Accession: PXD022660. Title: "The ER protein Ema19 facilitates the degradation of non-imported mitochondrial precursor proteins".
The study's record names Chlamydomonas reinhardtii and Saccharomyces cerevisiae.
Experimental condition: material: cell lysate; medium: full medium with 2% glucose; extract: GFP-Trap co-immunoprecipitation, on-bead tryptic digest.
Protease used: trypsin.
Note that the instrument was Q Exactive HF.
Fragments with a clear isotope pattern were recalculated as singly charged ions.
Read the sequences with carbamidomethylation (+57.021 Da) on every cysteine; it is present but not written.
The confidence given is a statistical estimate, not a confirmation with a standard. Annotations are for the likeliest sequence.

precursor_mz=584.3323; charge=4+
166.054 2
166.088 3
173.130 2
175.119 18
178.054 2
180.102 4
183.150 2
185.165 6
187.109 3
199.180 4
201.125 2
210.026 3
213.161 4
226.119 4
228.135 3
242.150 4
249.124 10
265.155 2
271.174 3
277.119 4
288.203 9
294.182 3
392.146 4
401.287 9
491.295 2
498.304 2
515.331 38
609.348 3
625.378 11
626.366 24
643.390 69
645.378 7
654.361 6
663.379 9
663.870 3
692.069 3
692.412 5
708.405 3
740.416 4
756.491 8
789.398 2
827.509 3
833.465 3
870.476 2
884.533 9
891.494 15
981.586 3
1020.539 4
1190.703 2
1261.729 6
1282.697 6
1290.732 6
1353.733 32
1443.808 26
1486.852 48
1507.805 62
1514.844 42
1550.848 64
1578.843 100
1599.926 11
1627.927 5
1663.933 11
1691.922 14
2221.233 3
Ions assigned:
175.12 → y1 +R
288.20 → y2 +I
401.29 → y3 +L
515.33 → y4 +N
643.39 → y5 +Q
827.51 → y7 +AI
884.53 → y8 +G
981.59 → y9 +P
491.30 → y9++
692.07 → y19+++
2221.23 → y20 +M(+15.99)
1282.70 → b11
1353.73 → b12 +A
1507.81 → b14 +PG
1578.84 → b15 +A
1691.92 → b16 +I
271.17 → y2-NH3
498.30 → y4-NH3
626.37 → y5-NH3
1443.81 → b14-CH4SO
1514.84 → b15-CH4SO
1627.93 → b16-CH4SO
1550.85 → a15
1663.93 → a16
185.17 → internal LV-CO
213.16 → internal LV
226.12 → internal APG
228.14 → internal NL
242.15 → internal IQ
692.41 → internal PPRELV
Peptide call: LM(+15.99)SSRPPRELVAPGAIQNLIR
Certainty: firm, 98%
PTMs: oxidation on M2
Formula: C101H176N32O29S
Share of listed intensity explained: 74%
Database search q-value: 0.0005
Organism: Saccharomyces cerevisiae
Measured neutral mass: 2333.300 Da
Residues whose order the peaks leave open: S3-V11